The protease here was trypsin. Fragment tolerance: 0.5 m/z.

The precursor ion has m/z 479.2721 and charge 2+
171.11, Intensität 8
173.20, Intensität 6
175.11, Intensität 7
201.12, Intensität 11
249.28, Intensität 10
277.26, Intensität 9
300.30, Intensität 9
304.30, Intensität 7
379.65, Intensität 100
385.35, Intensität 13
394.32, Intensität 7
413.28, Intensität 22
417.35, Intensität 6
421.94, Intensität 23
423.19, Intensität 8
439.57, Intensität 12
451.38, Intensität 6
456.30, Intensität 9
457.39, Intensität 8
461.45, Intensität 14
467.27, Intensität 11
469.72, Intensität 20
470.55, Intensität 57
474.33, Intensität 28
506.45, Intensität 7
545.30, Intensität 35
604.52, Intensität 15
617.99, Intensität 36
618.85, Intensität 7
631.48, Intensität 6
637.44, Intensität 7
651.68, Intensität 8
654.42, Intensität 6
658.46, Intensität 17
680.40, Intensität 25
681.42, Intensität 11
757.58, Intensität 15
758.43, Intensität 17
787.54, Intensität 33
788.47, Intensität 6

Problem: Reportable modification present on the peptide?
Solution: Negative.

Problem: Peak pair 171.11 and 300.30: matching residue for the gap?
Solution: The two peaks differ by 129.19; this matches glutamate (E), residue mass 129.04.

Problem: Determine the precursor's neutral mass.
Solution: 956.530 Da = 2 × (m/z − 1.00728).

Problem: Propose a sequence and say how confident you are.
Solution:
1. VAELAGLER (prob. 99%)

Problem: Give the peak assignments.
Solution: 175.11: y1 | 304.30: y2 | 417.35: y3 | 474.33: y4 | 545.30: y5 | 658.46: y6 | 787.54: y7 | 394.32: y7++ | 171.11: b2 | 300.30: b3 | 413.28: b4 | 654.42: b7 | 637.44: b7-NH3 | 385.35: y7-H2O++ or a4 | 456.30: y4-H2O or a5 | 470.55: precursor-H2O++ | 788.47: y7 isotope

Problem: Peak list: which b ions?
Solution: b2, b3, b4 and b7.

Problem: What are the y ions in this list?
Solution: y1, y2, y3, y4, y5, y6 and y7.

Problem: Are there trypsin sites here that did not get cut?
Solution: It has none.

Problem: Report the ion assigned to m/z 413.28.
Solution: m/z: 413.28 | Ion: b4 | Description: the first 4 residues (VAEL), charge 1+